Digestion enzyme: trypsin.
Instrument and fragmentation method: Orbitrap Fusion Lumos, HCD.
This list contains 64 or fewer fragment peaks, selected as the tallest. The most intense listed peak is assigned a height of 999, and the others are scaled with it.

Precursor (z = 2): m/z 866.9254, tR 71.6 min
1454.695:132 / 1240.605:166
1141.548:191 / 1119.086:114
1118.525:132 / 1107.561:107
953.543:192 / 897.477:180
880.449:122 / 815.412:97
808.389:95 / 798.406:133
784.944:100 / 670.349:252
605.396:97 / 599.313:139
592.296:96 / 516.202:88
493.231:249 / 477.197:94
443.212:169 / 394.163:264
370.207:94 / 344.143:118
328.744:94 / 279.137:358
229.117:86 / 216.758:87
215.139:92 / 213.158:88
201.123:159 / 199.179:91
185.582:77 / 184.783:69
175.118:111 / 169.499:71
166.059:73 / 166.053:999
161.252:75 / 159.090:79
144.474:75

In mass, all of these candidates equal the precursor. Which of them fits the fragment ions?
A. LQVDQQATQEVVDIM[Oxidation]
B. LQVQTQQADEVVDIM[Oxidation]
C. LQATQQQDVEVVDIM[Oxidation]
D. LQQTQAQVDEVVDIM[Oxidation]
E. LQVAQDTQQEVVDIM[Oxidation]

D (LQQTQAQVDEVVDIM[Oxidation]).

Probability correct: 99%
Labelled peaks: y1 166.053; internal EV-28 201.123; y2-64 215.139; internal EV 229.117; y2 279.137; internal VDE 344.143; b3 370.207; y3 394.163; internal VDEV 443.212; y4 493.231; y5 592.296; b5 599.313; b6 670.349; b7 798.406; b8-17 880.449; b8 897.477; b10 1141.548; b11 1240.605; b13 1454.695